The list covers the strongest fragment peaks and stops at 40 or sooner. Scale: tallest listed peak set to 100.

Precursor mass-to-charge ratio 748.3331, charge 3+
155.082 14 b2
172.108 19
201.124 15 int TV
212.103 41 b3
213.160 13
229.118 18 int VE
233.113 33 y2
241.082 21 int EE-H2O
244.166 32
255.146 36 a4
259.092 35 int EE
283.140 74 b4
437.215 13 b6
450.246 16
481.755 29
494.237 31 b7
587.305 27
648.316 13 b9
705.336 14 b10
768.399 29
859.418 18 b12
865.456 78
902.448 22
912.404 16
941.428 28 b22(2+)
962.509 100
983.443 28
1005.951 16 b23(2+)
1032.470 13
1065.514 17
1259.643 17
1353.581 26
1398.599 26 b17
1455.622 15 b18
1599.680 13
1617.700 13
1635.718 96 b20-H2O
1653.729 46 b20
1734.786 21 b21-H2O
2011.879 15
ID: PGGAPGGPGGPGATHDDGPTVEEVD, secure
PTMs: none
Chemical formula: C93H139N27O38
Calculated mass: 2241.9774 Da
Mass error: +0.0 ppm
Intensity explained: 54%
Precursor neutral mass: 2241.977 Da

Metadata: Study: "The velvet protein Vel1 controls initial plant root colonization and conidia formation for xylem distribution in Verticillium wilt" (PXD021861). Sample: Verticillium dahliae JR2. Sample details: strain: JR2; material: mycelium; medium: potato dextrose medium; time: 72 h growth; extract: GFP-Trap affinity pull-down. Digest: trypsin. For these measurements the instrument was Q Exactive HF. Note that fragments of known charge are reported as if singly charged.